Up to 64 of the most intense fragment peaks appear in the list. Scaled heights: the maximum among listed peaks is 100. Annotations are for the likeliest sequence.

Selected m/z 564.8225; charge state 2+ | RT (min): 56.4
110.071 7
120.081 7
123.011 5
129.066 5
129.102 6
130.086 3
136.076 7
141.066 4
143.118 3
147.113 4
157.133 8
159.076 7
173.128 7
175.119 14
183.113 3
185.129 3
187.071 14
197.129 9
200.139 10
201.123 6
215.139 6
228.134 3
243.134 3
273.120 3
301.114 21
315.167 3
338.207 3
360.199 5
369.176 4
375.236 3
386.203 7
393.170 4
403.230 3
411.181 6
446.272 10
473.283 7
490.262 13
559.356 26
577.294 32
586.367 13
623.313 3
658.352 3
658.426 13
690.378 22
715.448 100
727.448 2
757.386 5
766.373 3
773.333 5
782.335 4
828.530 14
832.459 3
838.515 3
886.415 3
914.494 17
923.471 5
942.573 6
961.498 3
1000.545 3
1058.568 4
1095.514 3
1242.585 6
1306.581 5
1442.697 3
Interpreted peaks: 175.119 = y1 +R, 375.236 = y3 +VT, 446.272 = y4 +A, 559.356 = y5 +L, 658.426 = y6 +V, 715.448 = y7 +G, 828.530 = y8 +I, 942.573 = y9 +N, 187.071 = b2 +GE, 301.114 = b3 +N, 159.076 = a2, 273.120 = a3, 157.133 = int(LA-CO), 173.128 = int(VT-CO), 183.113 = int(VT-H2O), 185.129 = int(LA), 200.139 = int(NI-CO), 201.123 = int(VT), 228.134 = int(NI)
Peptide call: GENIGVLAVTR (0.99)
Modifications: none
Precursor neutral mass: 1127.630 Da
Termini: one end was not made by the enzyme

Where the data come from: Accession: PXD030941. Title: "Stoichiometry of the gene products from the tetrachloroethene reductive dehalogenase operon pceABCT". Peptides were generated by digestion with trypsin. Note that the instrument was Orbitrap Exploris 480.